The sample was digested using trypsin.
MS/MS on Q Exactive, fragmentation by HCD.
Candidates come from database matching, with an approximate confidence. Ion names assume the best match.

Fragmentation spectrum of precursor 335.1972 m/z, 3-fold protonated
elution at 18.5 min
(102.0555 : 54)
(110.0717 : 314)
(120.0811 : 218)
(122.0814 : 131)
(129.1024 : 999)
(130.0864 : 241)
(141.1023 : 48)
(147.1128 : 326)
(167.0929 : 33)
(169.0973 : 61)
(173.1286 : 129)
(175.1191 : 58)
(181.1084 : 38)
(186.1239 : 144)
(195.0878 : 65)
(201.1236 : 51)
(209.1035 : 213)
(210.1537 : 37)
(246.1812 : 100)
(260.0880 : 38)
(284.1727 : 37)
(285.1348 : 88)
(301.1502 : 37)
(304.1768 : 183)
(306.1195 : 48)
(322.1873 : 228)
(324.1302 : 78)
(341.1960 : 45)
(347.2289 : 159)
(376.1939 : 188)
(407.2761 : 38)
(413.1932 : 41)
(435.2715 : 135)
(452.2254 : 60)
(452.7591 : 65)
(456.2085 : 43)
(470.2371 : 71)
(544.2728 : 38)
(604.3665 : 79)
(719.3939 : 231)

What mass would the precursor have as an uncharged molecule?
Subtract 1.00728 from the m/z and multiply the result by 3: 1002.570 Da.

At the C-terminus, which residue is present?
Lysine, i.e. K.

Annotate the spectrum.
mz,ion
147.1128,y1+
246.1812,y2+
347.2289,y3+
604.3665,y6+
719.3939,y7+
452.7591,y9++
544.2728,b6+
130.0864,y1-NH3+
129.1024,a2+
173.1286,SI-CO internal
186.1239,GK internal
201.1236,SI internal
260.0880,DGS internal
301.1502,GKD internal

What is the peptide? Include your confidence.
{"VGKDGSITVK": "firm"}

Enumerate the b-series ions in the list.
b6.

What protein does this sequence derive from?
Heat shock protein 60 (A0A1I8JF38), residues 196 to 205 (not unique: other genes encoding it, 3).

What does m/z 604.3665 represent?
The signal at m/z 604.3665 corresponds to y6+, namely the last 6 residues (GSITVK), charge 1+.